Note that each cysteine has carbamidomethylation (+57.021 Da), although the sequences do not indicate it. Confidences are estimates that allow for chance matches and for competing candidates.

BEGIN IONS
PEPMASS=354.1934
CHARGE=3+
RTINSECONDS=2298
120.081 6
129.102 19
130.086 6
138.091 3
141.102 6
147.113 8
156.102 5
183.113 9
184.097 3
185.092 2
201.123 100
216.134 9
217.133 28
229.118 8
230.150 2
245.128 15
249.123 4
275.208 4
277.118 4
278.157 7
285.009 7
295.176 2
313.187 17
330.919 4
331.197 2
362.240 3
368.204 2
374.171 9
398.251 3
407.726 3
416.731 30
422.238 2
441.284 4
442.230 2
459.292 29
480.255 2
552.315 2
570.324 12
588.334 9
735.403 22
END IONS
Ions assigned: immonium F = 120.081 | y1-H2O = 129.102 | y1-NH3 = 130.086 | y1 = 147.113 | PS internal = 185.092 | a2 = 201.123 | SK internal = 216.134 | PF-CO internal = 217.133 | b2 = 229.118 | y4++ = 230.150 | PF internal = 245.128 | FE-CO internal = 249.123 | y2 = 275.208 | FE internal = 277.118 | y7+++ = 278.157 | PSK-H2O internal = 295.176 | PSK internal = 313.187 | y3 = 362.240 | y6++ = 368.204 | PFE internal = 374.171 | y7-H2O++ = 407.726 | y7++ = 416.731 | y4-H2O = 441.284 | EPSK internal = 442.230 | y4 = 459.292 | y5-H2O = 570.324 | y5 = 588.334 | y6 = 735.403
Interpretation: DLPFEPSKK
Probability correct: 99%
Next best: none found
PTMs: none
Chemical formula: C49H77N11O15
Calculated monoisotopic mass: 1059.5601 Da
Precursor mass error: -1.6 ppm
Explained intensity: 88%
Species: Homo sapiens
Stretches of unproven order: D1-L2

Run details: The sample material stems from Homo sapiens. The protease here was trypsin. Fragmentation by HCD.